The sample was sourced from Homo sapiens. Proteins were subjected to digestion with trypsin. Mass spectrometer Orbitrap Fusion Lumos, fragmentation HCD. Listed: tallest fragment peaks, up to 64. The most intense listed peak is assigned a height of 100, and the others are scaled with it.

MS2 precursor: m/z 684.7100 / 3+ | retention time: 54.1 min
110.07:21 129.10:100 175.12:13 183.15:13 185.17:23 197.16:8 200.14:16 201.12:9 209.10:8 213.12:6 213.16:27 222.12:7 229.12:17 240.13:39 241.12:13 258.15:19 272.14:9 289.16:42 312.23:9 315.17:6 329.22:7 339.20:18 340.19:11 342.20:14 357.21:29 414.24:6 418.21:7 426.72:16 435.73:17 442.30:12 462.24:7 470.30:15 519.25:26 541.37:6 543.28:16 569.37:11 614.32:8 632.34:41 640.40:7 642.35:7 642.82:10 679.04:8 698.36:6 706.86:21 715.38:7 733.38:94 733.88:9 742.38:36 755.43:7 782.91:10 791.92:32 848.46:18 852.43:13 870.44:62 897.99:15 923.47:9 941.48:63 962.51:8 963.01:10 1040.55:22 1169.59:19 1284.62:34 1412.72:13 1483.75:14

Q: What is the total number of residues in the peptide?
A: 18 residues.

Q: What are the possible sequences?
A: KEVIVAKDEVAHTLTENR (confident)

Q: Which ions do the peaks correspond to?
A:
y6 733.38
y8 941.48
y7 870.44
y2 289.16
y5 632.34
b2-H2O 240.13
y13^2+ 742.38
y11 1284.62
y14^2+ 791.92
b3 357.21
int(VI) 213.16
y4 519.25
int(VI-CO) 185.17
y9 1040.55
y12^2+ 706.86
imm. H 110.07
b2 258.15
y10 1169.59
b3-H2O 339.20
y15^2+ 848.46
int(EV) 229.12
y7^2+ 435.73
y7-H2O^2+ 426.72
int(AK) 200.14
b4 470.30
y16^2+ 897.99
int(EVI) 342.20
y13 1483.75
y7-H2O 852.43
y12 1412.72
b2-NH3 241.12
y1 175.12
a4 442.30
b3-NH3 340.19
b5 569.37
y17^2+ isotope 963.01
y11^2+ 642.82
y14-H2O^2+ 782.91
int(EV-CO) 201.12
int(VIV) 312.23
y8-H2O 923.47
y2-NH3 272.14
precursor-NH3^3+ 679.04
int(AH) 209.10
y5-H2O 614.32
y17^2+ 962.51
b6 640.40
y3 418.21
y6-H2O 715.38
a3 329.22
y8-H2O^2+ 462.24
int(AKD) 315.17
a5 541.37
int(VAKD) 414.24

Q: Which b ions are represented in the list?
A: b2, b3, b4, b5 and b6.

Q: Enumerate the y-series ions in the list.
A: y1, y2, y3, y4, y5, y6, y7, y8, y9, y10, y11, y12, y13, y14, y15, y16 and y17.